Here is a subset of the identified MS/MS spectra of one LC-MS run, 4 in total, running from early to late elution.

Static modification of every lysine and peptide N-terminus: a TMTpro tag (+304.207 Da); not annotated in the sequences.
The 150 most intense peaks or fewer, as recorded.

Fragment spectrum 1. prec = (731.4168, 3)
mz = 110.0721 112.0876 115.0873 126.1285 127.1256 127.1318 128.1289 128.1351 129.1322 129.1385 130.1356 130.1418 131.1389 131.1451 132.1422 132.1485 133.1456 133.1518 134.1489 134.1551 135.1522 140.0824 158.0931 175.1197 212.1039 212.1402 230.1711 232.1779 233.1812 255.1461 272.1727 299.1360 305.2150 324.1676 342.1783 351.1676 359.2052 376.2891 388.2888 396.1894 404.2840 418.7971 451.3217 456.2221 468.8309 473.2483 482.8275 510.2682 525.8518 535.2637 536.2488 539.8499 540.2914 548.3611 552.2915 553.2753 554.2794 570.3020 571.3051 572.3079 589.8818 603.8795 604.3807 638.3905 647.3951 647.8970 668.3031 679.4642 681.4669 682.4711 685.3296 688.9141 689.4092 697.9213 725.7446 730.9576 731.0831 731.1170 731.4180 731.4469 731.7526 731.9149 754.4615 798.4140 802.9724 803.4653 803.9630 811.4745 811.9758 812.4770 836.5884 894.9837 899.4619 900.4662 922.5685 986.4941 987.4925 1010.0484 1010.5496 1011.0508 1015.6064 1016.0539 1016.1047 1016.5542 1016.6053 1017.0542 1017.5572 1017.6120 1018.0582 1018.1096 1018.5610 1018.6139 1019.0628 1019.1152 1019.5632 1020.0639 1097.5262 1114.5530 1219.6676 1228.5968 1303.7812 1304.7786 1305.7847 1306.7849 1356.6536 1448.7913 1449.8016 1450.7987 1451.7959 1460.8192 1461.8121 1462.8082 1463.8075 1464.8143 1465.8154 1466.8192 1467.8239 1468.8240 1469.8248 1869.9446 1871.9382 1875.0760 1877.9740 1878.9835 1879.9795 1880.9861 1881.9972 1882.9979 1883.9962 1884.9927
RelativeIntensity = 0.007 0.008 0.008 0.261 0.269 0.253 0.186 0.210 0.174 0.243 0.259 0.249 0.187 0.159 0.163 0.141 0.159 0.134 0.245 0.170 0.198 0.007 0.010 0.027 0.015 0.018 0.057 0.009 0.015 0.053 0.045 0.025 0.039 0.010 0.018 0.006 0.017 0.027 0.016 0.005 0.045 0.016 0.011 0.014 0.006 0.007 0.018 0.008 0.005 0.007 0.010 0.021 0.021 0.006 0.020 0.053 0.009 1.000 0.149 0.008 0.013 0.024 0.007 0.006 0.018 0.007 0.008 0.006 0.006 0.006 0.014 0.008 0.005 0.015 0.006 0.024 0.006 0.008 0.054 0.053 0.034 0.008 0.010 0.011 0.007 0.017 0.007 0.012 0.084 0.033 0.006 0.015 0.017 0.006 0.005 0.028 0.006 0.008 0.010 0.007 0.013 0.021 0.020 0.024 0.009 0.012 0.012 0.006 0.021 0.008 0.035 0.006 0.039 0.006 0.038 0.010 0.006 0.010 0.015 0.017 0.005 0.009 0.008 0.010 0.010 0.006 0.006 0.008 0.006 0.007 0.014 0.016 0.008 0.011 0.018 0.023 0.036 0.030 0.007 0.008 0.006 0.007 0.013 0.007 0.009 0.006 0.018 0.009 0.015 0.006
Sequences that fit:
1. VKQNQSTLDPNSPR (0.99)
Modifications: only the fixed ones; Calculated mass: 2191.2206 Da; Protein's organism: Mus musculus; Order not shown by the fragments: none
Peak labels:
112.0876: immonium R-NH3
126.1285: reporter
127.1256: reporter
127.1318: reporter
128.1289: reporter
128.1351: reporter
129.1322: reporter
129.1385: reporter
130.1356: reporter
130.1418: reporter
131.1389: reporter
131.1451: reporter
132.1422: reporter
132.1485: reporter
133.1456: reporter
133.1518: reporter
134.1489: reporter
134.1551: reporter
135.1522: reporter
158.0931: y1-NH3
175.1197: y1
212.1039: internal PN
255.1461: y2-NH3
272.1727: y2
299.1360: internal PNS
305.2150: cleaved tag
342.1783: y3-NH3
359.2052: y3
376.2891: a1
396.1894: internal PNSP
404.2840: b1
418.7971: b2^2+
456.2221: y4-NH3
473.2483: y4
482.8275: b3^2+
539.8499: b4^2+
552.2915: y5-H2O
553.2753: y5-NH3
554.2794: y5-NH3 iso1
570.3020: y5
571.3051: y5 iso1
572.3079: y5 iso2
603.8795: b5^2+
604.3807: b5^2+ iso1
638.3905: b6-H2O^2+
647.3951: b6^2+
647.8970: b6^2+ iso1
668.3031: y6-NH3
685.3296: y6
688.9141: b7-H2O^2+
689.4092: b7-H2O^2+ iso1
697.9213: b7^2+
731.4180: parent^3+
731.7526: parent^3+ iso1
754.4615: b8^2+
798.4140: y7
802.9724: b9-H2O^2+
803.4653: b9-NH3^2+
803.9630: b9-NH3^2+ iso1
811.9758: b9^2+
812.4770: b9^2+ iso1
836.5884: b2
894.9837: y13^2+
899.4619: y8
900.4662: y8 iso1
986.4941: y9
987.4925: y9 iso1
1097.5262: y10-NH3
1114.5530: y10
1228.5968: y11
1356.6536: y12

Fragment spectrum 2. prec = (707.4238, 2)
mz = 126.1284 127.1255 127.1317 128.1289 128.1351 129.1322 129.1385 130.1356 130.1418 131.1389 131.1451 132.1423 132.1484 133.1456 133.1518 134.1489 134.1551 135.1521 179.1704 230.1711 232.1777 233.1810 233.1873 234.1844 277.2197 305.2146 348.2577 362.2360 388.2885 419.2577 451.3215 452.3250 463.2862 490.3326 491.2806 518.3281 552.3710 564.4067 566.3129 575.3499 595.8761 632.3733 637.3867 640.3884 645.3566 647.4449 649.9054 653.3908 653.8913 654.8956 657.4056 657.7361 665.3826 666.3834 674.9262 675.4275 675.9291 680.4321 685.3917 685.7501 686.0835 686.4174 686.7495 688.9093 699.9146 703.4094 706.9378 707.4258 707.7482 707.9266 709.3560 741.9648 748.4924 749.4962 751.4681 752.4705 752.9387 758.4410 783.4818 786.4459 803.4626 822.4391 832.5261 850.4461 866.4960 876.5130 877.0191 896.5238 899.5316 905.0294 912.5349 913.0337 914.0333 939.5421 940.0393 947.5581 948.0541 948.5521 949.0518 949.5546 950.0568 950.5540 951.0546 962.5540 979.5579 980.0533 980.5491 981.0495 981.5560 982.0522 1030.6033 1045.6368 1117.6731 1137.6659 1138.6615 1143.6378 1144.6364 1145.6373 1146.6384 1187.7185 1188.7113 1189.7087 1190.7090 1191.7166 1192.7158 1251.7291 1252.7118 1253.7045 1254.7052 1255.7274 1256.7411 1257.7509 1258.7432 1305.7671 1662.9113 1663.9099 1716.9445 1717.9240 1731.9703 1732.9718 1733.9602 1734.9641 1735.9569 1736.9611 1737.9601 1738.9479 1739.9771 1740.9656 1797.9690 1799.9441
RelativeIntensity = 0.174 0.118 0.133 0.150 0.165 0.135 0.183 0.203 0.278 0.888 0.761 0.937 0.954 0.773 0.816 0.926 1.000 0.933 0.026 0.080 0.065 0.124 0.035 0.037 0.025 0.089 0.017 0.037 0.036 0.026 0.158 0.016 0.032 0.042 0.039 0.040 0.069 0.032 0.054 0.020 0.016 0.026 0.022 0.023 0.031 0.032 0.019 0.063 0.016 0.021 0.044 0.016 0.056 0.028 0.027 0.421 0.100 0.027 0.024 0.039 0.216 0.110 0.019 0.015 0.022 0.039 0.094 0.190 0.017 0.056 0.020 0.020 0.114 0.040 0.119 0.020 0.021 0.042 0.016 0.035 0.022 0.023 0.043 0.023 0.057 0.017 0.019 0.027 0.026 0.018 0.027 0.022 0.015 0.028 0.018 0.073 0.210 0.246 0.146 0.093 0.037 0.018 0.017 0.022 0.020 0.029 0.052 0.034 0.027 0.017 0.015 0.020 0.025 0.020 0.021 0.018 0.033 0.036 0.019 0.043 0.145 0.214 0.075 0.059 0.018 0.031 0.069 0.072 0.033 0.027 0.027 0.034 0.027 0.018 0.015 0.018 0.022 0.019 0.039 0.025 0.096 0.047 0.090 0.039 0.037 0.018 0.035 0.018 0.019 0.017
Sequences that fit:
1. GGVGGAM[Oxidation]LK (0.90)
Modifications: oxidation on M7; Calculated mass: 1412.8307 Da; Order not shown by the fragments: none
Peak labels:
126.1284: reporter
127.1255: reporter
127.1317: reporter
128.1289: reporter
128.1351: reporter
129.1322: reporter
129.1385: reporter
130.1356: reporter
130.1418: reporter
131.1389: reporter
131.1451: reporter
132.1423: reporter
132.1484: reporter
133.1456: reporter
133.1518: reporter
134.1489: reporter
134.1551: reporter
135.1521: reporter
305.2146: cleaved tag
362.2360: b1
419.2577: b2
451.3215: y1
452.3250: y1 iso1
490.3326: a3
518.3281: b3
564.4067: y2
575.3499: b4
632.3733: b5
647.4449: y3-CH4SO
675.4275: parent-CH4SO^2+
675.9291: parent-CH4SO^2+ iso1
685.3917: b6-H2O
703.4094: b6
707.4258: parent^2+
707.9266: parent^2+ iso1
786.4459: b7-CH4SO
832.5261: y6-CH4SO
850.4461: b7
896.5238: y6
899.5316: b8-CH4SO
Probable second peptide in the scan: GEM[Oxidation]AIKDAQTK, charge 3, m/z 707.42; its peaks: b2 491.2806, y2 552.3710, y3 680.4321, b4 709.3560, y4 751.4681, b5 822.4391, y5 866.4960

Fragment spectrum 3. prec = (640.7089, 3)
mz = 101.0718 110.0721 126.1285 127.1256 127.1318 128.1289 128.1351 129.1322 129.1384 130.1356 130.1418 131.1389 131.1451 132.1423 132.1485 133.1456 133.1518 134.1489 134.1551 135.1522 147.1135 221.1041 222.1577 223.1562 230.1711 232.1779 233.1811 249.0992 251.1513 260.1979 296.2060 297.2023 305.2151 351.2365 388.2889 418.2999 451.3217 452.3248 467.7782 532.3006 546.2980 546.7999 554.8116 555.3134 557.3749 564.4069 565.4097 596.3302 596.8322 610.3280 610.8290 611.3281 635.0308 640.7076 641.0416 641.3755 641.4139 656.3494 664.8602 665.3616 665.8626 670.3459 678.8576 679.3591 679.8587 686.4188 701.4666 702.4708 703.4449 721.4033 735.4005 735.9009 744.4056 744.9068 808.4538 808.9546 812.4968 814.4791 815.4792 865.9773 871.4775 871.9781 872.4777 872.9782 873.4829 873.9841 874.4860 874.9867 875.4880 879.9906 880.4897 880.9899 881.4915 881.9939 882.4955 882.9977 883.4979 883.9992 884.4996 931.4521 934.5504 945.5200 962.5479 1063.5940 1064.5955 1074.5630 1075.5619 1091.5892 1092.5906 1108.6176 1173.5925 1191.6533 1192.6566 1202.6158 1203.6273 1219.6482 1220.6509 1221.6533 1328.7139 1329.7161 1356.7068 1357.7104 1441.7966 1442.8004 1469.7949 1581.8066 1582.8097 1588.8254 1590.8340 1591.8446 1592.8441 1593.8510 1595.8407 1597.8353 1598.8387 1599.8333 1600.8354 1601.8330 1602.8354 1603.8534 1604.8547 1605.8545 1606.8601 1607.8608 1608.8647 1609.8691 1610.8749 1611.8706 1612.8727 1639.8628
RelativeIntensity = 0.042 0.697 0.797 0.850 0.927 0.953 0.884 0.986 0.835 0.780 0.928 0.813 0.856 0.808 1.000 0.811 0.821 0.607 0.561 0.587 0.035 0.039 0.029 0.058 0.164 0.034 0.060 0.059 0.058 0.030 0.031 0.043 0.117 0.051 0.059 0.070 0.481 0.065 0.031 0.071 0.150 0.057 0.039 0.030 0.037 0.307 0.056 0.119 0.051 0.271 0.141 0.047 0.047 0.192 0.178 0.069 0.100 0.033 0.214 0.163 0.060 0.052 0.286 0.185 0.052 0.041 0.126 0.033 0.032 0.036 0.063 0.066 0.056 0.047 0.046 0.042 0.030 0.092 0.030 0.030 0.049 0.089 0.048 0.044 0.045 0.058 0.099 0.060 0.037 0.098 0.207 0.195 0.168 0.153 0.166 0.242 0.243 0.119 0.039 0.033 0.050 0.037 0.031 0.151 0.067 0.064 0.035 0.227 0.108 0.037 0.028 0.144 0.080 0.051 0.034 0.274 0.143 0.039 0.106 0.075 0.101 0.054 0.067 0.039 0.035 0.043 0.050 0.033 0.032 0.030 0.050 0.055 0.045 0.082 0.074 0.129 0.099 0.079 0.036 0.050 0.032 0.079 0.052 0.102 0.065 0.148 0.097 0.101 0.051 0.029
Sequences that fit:
1. LREQMEQHLK (0.99)
Modifications: only the fixed ones; Calculated mass: 1919.0908 Da; Protein's organism: Mus musculus; Order not shown by the fragments: R2-E3, Q4-M5
Peak labels:
101.0718: immonium Q
110.0721: immonium H
126.1285: reporter
127.1256: reporter
127.1318: reporter
128.1289: reporter
128.1351: reporter
129.1322: reporter
129.1384: reporter
130.1356: reporter
130.1418: reporter
131.1389: reporter
131.1451: reporter
132.1423: reporter
132.1485: reporter
133.1456: reporter
133.1518: reporter
134.1489: reporter
134.1551: reporter
135.1522: reporter
223.1562: internal HL-CO
251.1513: internal HL
305.2151: cleaved tag
351.2365: y3^2+
418.2999: b1
451.3217: y1
452.3248: y1 iso1
546.2980: b6^2+
546.7999: b6^2+ iso1
557.3749: b2-NH3
564.4069: y2
565.4097: y2 iso1
610.3280: b7^2+
610.8290: b7^2+ iso1
611.3281: b7^2+ iso2
635.0308: parent-NH3^3+
640.7076: parent^3+
641.0416: parent^3+ iso1
641.3755: parent^3+ iso2
664.8602: y8-H2O^2+
665.3616: y8-H2O^2+ iso1
665.8626: y8-H2O^2+ iso2
670.3459: b8-NH3^2+
678.8576: b8^2+
679.3591: b8^2+ iso1
679.8587: b8^2+ iso2
686.4188: b3-NH3
701.4666: y3
702.4708: y3 iso1
703.4449: b3
735.4005: b9^2+
735.9009: b9^2+ iso1
812.4968: y4-NH3
814.4791: b4-NH3
815.4792: b4-NH3 iso1
934.5504: a5
945.5200: b5-NH3
962.5479: b5
1063.5940: a6
1064.5955: a6 iso1
1074.5630: b6-NH3
1075.5619: b6-NH3 iso1
1091.5892: b6
1092.5906: b6 iso1
1191.6533: a7
1192.6566: a7 iso1
1202.6158: b7-NH3
1203.6273: b7-NH3 iso1
1219.6482: b7
1220.6509: b7 iso1
1221.6533: b7 iso2
1328.7139: a8
1329.7161: a8 iso1
1356.7068: b8
1357.7104: b8 iso1
1441.7966: a9
1442.8004: a9 iso1
1469.7949: b9

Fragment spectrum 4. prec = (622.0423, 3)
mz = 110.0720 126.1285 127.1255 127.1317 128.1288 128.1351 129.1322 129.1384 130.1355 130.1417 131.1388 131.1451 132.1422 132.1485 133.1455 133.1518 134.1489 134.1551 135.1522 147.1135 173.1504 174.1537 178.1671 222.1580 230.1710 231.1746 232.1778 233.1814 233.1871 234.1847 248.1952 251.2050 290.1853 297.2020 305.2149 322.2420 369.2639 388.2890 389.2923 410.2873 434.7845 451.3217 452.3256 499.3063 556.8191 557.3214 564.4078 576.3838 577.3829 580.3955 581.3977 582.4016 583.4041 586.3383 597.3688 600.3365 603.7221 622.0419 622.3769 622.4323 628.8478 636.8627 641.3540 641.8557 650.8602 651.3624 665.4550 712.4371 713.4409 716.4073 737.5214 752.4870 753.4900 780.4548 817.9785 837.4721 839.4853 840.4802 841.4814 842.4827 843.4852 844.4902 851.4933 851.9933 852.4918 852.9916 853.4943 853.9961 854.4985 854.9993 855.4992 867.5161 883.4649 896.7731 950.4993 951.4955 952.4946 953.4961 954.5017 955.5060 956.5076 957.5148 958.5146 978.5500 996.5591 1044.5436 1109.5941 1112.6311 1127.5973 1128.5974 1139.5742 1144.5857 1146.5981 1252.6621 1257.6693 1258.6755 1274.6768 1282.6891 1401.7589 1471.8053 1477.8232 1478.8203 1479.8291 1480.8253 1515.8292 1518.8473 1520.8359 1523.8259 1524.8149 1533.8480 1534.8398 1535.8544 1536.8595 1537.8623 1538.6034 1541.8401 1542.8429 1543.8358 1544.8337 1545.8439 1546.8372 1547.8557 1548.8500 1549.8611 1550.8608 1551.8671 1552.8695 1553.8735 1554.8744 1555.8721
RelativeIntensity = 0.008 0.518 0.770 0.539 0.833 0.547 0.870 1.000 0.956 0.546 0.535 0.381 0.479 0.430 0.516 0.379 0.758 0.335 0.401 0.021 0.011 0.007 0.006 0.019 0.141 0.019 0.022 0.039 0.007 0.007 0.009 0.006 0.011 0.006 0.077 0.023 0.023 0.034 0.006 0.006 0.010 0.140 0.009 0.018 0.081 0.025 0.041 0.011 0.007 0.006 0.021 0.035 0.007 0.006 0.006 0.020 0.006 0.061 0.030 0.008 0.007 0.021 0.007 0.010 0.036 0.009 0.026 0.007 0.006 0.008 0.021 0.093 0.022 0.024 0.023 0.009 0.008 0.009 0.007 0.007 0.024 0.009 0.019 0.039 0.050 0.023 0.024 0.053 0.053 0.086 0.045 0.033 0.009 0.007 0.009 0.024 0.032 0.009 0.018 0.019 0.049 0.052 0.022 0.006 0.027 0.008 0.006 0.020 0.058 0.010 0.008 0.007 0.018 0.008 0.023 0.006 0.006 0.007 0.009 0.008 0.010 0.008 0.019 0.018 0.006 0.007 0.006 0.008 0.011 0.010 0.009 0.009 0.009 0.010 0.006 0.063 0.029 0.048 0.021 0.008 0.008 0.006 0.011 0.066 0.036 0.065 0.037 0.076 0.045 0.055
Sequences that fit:
1. KMEDSTLK (0.99)
Modifications: only the fixed ones; Calculated mass: 1863.0957 Da; Protein's organism: Mus musculus; Order not shown by the fragments: none
Peak labels:
126.1285: reporter
127.1255: reporter
127.1317: reporter
128.1288: reporter
128.1351: reporter
129.1322: reporter
129.1384: reporter
130.1355: reporter
130.1417: reporter
131.1388: reporter
131.1451: reporter
132.1422: reporter
132.1485: reporter
133.1455: reporter
133.1518: reporter
134.1489: reporter
134.1551: reporter
135.1522: reporter
305.2149: cleaved tag
369.2639: b1^2+
434.7845: b2^2+
451.3217: y1
452.3256: y1 iso1
499.3063: b3^2+
556.8191: b4^2+
557.3214: b4^2+ iso1
564.4078: y2
600.3365: b5^2+
622.0419: parent^3+
622.3769: parent^3+ iso1
641.8557: b6-H2O^2+
650.8602: b6^2+
651.3624: b6^2+ iso1
665.4550: y3
737.5214: b1
752.4870: y4
753.4900: y4 iso1
867.5161: y5
978.5500: y6-H2O
996.5591: y6
1109.5941: y7-H2O
1112.6311: b4
1127.5973: y7
1128.5974: y7 iso1

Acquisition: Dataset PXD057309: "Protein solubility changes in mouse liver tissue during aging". Species of origin: Mus musculus. The study examines how protein solubility changes in mouse liver with age, profiling soluble and insoluble (insolubilome) protein fractions. Liver tissue fractions from mice of different ages were TMT 18-plex labelled, pooled and fractionated, so each run holds all conditions. Liver fractions run on short gels, in-gel trypsin digestion, TMT 18-plex labelling, pooled, basic pH reverse-phase offline fractionation, nano C18 acidic LC-MS/MS (90 min) in data-dependent HCD mode. The sample: run type: fraction series; material: liver; fraction: 48. Enzyme used for proteolysis: trypsin. MS2 spectra: HCD, acquired on Orbitrap Exploris 480.